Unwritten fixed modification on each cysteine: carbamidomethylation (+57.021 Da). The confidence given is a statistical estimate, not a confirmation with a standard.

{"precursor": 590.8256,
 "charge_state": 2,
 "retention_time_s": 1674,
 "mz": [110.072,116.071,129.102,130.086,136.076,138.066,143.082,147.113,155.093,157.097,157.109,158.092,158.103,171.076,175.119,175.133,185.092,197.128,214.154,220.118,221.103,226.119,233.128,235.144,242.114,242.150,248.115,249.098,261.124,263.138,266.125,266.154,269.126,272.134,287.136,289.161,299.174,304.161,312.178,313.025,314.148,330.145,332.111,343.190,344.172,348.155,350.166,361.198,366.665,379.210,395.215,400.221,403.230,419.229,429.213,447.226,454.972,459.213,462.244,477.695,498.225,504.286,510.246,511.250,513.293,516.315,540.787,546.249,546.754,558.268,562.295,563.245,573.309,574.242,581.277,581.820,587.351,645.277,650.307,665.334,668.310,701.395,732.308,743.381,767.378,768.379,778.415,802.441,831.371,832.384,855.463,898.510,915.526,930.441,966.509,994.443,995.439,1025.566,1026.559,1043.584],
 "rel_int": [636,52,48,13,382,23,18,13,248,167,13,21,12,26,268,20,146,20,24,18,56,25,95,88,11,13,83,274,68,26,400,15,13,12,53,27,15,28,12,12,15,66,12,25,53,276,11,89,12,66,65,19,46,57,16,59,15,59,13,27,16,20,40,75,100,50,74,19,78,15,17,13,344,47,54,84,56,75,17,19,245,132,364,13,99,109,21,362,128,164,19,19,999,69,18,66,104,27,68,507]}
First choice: HQLTNALVER
P(correct): 0.99
Modified residues: none
Molecular formula: C50H85N17O16
Taxon: Homo sapiens
Precursor neutral mass: 1179.637 Da
Order not shown by the fragments: none
Annotation:
* 175.12 = y1
* 304.16 = y2
* 403.23 = y3
* 516.32 = y4
* 587.35 = y5
* 701.40 = y6
* 802.44 = y7
* 915.53 = y8
* 1043.58 = y9
* 266.13 = b2
* 379.21 = b3
* 665.33 = b6
* 778.42 = b7
* 157.11 = y1-18
* 158.09 = y1-17
* 287.14 = y2-17
* 1025.57 = y9-18
* 1026.56 = y9-17
* 513.29 = y9-18^2+
* 248.12 = b2-18
* 249.10 = b2-17
* 361.20 = b3-18
* 462.24 = b4-18
* 581.82 = prec-18^2+
* 214.15 = int(QL-28)
* 242.15 = int(QL)
* 299.17 = int(NAL)
* 400.22 = int(LTNA)
* 110.07 = imm H

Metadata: Origin (species): Homo sapiens. Which fragmentation method? HCD.